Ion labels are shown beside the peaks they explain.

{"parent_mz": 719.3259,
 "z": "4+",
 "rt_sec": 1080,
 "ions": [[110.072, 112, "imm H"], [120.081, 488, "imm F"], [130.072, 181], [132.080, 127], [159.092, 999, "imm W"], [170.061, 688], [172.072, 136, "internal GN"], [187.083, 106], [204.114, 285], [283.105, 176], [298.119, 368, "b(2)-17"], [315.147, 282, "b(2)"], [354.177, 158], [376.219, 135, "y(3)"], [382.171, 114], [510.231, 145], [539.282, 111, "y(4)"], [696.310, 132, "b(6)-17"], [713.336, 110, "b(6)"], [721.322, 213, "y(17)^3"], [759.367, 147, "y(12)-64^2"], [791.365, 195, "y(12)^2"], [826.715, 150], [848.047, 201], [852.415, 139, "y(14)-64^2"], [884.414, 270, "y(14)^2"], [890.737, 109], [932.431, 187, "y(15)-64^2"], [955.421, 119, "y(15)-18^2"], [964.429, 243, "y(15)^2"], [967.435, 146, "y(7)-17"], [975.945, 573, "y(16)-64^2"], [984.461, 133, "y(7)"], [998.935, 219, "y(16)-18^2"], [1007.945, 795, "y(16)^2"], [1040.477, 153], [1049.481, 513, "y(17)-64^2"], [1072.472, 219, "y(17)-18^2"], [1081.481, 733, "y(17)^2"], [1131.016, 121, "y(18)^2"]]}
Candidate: WQQGNVFSC(+57.02)SVM(+15.99)HEALHNH(+57.02)YTQK [very low] or WQQGNVFSC(+57.02)SVM(+15.99)HEALH(+57.02)NHYTQK [very low]
These differ only in where the modification sits.

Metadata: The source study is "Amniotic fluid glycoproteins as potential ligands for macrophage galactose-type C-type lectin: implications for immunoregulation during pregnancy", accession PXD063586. Sample organism: Homo sapiens. The study tests whether human amniotic fluid glycoproteins bind the macrophage galactose-type C-type lectin (MGL, CLEC10A), a possible immunoregulatory route during pregnancy. Amniotic fluid proteins were isolated by MGL pull-down and by the GalNAc-binding lectins WFL and VVL, and identified by LC-MS/MS. MGL-isolated proteins were also separated by gel into fractions. Sample conditions: material: amniotic fluid. Enzymatic digestion was performed using trypsin. Instrument | Orbitrap Exploris 480.